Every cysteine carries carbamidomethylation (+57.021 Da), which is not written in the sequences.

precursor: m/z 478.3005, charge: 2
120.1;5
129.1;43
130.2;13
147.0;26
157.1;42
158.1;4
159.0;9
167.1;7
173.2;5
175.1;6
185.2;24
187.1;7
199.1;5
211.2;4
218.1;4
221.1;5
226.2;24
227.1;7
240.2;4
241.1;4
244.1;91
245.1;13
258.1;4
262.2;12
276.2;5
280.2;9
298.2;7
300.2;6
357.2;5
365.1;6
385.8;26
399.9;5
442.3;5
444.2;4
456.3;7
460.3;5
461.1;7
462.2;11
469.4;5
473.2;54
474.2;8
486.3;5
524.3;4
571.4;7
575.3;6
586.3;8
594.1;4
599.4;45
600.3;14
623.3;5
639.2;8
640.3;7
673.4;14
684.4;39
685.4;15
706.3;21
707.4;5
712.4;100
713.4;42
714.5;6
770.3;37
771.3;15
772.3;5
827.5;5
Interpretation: TREVLLPK (moderate) / ENKVKIPK (very low)
The evidence is split between these peptides.
Fragment annotation (first sequence): [(712.4, "b6"), (244.1, "y2"), (599.4, "b5"), (129.1, "y1-H2O"), (713.4, "b6 M+1"), (147.0, "y1"), (226.2, "y2-H2O"), (600.3, "b5 M+1"), (486.3, "b4"), (357.2, "y3"), (258.1, "b2"), (240.2, "b2-H2O")]

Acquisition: Species sampled: Homo sapiens. The sample: material: cerebrospinal fluid; clinical group: non-pregnant. The digest was prepared with trypsin. Spectra were recorded on Orbitrap Fusion Lumos using HCD fragmentation. Fragment masses are of low resolution, good to about 0.5 m/z.